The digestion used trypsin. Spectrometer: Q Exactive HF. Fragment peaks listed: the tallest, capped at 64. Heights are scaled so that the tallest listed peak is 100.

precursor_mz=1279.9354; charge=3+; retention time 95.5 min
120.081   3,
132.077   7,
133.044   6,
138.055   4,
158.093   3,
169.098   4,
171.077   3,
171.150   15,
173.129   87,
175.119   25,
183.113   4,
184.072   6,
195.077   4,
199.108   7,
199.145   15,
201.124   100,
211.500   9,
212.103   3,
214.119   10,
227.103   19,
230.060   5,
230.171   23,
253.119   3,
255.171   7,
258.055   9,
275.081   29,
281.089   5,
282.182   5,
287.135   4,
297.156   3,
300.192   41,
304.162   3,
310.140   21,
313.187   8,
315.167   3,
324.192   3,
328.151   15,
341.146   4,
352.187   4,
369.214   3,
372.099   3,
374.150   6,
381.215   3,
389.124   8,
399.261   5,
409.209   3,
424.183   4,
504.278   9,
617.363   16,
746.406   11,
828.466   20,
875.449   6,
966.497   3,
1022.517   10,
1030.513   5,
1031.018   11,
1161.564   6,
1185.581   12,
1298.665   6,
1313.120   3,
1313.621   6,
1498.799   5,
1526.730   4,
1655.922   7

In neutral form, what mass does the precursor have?
From (m/z − 1.00728) × 3 we get 3836.784 Da.

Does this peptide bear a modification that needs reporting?
Yes. Present: carbamidomethylation on C6, carbamidomethylation on C18 and a TMT 6/10/11-plex tag on K20.

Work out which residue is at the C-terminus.
Arginine (R).

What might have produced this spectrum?
TVVVNC[+57.0215]NPETVSTDFDEC[+57.0215]DK[+229.1629]LYFEELSLER
Match confidence: high, 99%

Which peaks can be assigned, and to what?
  120.081 imm. F
  133.044 imm. C(cam)
  158.093 y(1)-17
  171.150 int. VV-28
  173.129 a(2)
  175.119 y(1)
  183.113 b(2)-18
  199.108 int. PE-28
  199.145 int. VV
  201.124 b(2)
  212.103 int. NP
  214.119 int. VN
  227.103 int. PE
  230.171 cleaved tag
  275.081 int. NC[+57.0215]
  282.182 b(3)-18
  287.135 y(2)-17
  300.192 b(3)
  304.162 y(2)
  310.140 int. PET-18
  313.187 int. VVN
  328.151 int. PET
  341.146 int. NPE
  374.150 int. VNC[+57.0215]
  389.124 int. NC[+57.0215]N
  399.261 b(4)
  504.278 y(4)
  617.363 y(5)
  746.406 y(6)
  828.466 y(11)^2
  875.449 y(7)
  1022.517 y(8)
  1030.513 y(14)^2
  1031.018 y(14)^2+i
  1161.564 y(16)^2
  1185.581 y(9)
  1298.665 y(10)
  1313.120 y(19)^2
  1313.621 y(19)^2+i
  1655.922 y(11)

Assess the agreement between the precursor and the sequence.
Error in ppm: -3.1 (calculated m/z 1279.9394).

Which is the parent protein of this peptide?
Carbamoyl-phosphate synthase [ammonia], mitochondrial (Cps1, Q8C196), residues 1010 to 1039.

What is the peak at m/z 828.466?
m/z 828.466 represents y(11)^2, namely the last 11 residues (KLYFEELSLER), charge 2+.

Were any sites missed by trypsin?
1, on the C-terminal side of K20.